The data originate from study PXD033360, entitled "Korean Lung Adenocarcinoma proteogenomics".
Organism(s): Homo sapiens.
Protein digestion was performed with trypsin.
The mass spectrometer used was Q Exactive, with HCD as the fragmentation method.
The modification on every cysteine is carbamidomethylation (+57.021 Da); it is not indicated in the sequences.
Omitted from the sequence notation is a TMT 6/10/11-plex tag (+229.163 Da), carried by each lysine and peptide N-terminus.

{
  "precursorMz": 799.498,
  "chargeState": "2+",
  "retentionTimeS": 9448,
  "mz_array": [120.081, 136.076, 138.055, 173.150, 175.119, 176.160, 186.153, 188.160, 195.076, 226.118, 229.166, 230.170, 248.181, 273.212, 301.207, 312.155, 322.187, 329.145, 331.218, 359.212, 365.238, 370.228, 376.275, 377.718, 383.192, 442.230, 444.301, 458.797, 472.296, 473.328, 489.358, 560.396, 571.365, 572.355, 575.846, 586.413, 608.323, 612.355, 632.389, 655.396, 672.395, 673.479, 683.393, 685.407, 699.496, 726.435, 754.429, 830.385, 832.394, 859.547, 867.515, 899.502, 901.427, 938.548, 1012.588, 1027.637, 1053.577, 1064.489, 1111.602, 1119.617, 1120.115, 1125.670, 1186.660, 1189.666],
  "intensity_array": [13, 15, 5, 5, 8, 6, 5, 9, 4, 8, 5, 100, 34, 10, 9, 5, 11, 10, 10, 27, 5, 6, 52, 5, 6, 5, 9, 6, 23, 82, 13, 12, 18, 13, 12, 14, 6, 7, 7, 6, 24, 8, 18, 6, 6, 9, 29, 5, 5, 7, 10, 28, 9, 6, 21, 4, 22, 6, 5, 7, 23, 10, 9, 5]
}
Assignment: ELVNDVILPK 99%
Theoretical neutral mass: 1596.9856 Da
Intensity explained: 48%
Precursor neutral mass: 1596.981 Da
Order not fixed by the main ion series: D5-V6
Interpreted peaks:
  230.170 tag ion
  473.328 y2
  376.275 y1
  899.502 b6
  359.212 b1
  472.296 b2
  1012.588 b7
  571.365 b3
  586.413 y3
  1125.670 b8
  331.218 a1
  329.145 internal VND
  444.301 a2
  685.407 b4
  699.496 y4
  442.230 internal LVND
  1027.637 y7